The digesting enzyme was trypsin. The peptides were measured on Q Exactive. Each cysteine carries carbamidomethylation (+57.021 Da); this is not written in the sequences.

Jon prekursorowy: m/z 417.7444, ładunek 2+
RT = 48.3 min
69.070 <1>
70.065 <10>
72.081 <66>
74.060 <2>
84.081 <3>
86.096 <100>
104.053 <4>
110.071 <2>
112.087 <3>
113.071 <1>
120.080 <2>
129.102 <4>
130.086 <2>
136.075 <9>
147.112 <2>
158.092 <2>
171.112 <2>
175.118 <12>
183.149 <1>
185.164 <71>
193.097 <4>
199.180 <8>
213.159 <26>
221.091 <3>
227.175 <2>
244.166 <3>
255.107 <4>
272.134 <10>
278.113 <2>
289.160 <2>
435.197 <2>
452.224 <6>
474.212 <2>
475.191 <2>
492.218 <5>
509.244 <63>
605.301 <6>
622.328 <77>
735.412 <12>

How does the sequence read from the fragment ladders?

A precursor at m/z 417.7444 with charge 2+ means a neutral mass of 833.474 Da.

y ions, from the C-terminus, starting at water plus a proton (19.018):
y1 175.118: +156.100 = R
y2 289.160: +114.042 = N
y3 452.224: +163.064 = Y
y4 509.244: +57.020 = G
y5 622.328: +113.084 = L/I
y6 735.412: +113.084 = L/I
From the final y ion to the whole peptide (MH+): 99.07 = V

The spectrum is assigned to VLIGYNR, calculated mass 833.476 Da. The masses do not tell L from I, so that choice is not read from the ladders.

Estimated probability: 99%
Annotation: 86.10 [immonium L/I], 622.33 [y5], 185.16 [a2], 72.08 [immonium V], 509.24 [y4], 213.16 [b2], 735.41 [y6], 175.12 [y1], 272.13 [y2-NH3], 136.08 [immonium Y], 199.18 [LI-CO internal], 452.22 [y3], 605.30 [y5-NH3], 492.22 [y4-NH3], 193.10 [GY-CO internal], 112.09 [immonium R-NH3], 221.09 [GY internal], 435.20 [y3-NH3], 289.16 [y2], 171.11 [IG internal], 158.09 [y1-NH3], 227.18 [LI internal], 278.11 [YN internal]